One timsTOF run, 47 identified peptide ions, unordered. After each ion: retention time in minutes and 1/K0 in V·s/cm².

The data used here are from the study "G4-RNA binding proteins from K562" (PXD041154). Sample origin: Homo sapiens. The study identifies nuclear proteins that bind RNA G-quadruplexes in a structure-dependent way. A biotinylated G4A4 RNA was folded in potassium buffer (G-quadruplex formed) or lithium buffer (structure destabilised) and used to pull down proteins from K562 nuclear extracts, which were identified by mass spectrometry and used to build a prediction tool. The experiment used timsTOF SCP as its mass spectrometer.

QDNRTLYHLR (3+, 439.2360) RT 13.9 min; 1/K0 = 0.738
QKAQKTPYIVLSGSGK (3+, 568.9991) RT 15.5 min; 1/K0 = 0.807
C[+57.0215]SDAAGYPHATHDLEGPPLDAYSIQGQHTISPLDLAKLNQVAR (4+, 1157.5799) RT 31.9 min; 1/K0 = 1.221
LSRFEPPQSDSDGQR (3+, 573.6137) RT 14.9 min; 1/K0 = 0.805
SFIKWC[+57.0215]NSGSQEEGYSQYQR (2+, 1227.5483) RT 23.8 min; 1/K0 = 1.224
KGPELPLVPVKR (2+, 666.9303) RT 18.9 min; 1/K0 = 0.952
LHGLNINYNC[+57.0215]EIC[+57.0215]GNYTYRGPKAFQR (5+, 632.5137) RT 25.4 min; 1/K0 = 0.897
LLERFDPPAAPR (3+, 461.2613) RT 21.6 min; 1/K0 = 0.795
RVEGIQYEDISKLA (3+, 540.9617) RT 26.9 min; 1/K0 = 0.816
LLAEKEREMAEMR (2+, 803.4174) RT 17.1 min; 1/K0 = 1.064
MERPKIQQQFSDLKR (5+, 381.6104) RT 16.6 min; 1/K0 = 0.711
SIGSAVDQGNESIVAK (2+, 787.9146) RT 19.0 min; 1/K0 = 1.024
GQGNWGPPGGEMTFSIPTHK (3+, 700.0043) RT 29.5 min; 1/K0 = 0.907
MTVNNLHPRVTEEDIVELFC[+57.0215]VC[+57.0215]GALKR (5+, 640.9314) RT 37.2 min; 1/K0 = 0.909
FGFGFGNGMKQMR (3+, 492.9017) RT 27.5 min; 1/K0 = 0.773
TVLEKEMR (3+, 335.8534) RT 11.9 min; 1/K0 = 0.657
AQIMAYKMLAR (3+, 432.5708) RT 23.3 min; 1/K0 = 0.737
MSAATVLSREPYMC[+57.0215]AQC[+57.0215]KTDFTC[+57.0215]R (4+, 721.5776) RT 25.3 min; 1/K0 = 0.930
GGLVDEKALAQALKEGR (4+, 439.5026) RT 27.0 min; 1/K0 = 0.792
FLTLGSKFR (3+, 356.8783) RT 23.3 min; 1/K0 = 0.699
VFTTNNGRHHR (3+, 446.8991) RT 4.6 min; 1/K0 = 0.721
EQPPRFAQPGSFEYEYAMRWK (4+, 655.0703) RT 30.2 min; 1/K0 = 0.933
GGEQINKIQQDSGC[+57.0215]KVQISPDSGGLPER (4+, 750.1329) RT 19.9 min; 1/K0 = 0.972
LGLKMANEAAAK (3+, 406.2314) RT 15.7 min; 1/K0 = 0.769
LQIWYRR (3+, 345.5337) RT 20.9 min; 1/K0 = 0.666
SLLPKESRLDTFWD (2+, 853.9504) RT 32.5 min; 1/K0 = 1.091
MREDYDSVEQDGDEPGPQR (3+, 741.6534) RT 15.8 min; 1/K0 = 0.852
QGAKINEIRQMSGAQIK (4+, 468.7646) RT 16.9 min; 1/K0 = 0.843
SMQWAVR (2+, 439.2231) RT 21.3 min; 1/K0 = 0.757
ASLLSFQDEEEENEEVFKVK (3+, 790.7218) RT 32.1 min; 1/K0 = 0.987
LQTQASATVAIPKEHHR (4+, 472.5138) RT 12.2 min; 1/K0 = 0.793
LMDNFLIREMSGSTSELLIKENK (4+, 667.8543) RT 37.6 min; 1/K0 = 0.905
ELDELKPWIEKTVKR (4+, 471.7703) RT 26.8 min; 1/K0 = 0.742
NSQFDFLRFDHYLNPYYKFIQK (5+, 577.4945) RT 39.1 min; 1/K0 = 0.833
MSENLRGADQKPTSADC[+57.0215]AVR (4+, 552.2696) RT 12.8 min; 1/K0 = 0.844
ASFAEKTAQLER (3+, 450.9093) RT 16.0 min; 1/K0 = 0.758
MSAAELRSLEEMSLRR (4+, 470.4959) RT 27.2 min; 1/K0 = 0.763
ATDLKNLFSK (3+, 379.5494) RT 23.6 min; 1/K0 = 0.726
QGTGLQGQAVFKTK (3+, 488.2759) RT 16.5 min; 1/K0 = 0.826
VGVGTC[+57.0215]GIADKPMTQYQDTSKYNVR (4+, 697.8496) RT 20.5 min; 1/K0 = 0.937
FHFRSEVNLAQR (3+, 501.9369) RT 18.8 min; 1/K0 = 0.812
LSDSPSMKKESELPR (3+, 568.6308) RT 13.1 min; 1/K0 = 0.850
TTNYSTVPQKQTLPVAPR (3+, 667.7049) RT 17.9 min; 1/K0 = 0.913
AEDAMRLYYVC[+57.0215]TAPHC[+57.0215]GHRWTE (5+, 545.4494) RT 23.0 min; 1/K0 = 0.848
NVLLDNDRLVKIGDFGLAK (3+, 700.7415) RT 32.2 min; 1/K0 = 0.971
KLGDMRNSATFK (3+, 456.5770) RT 14.0 min; 1/K0 = 0.741
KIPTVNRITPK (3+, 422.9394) RT 12.9 min; 1/K0 = 0.754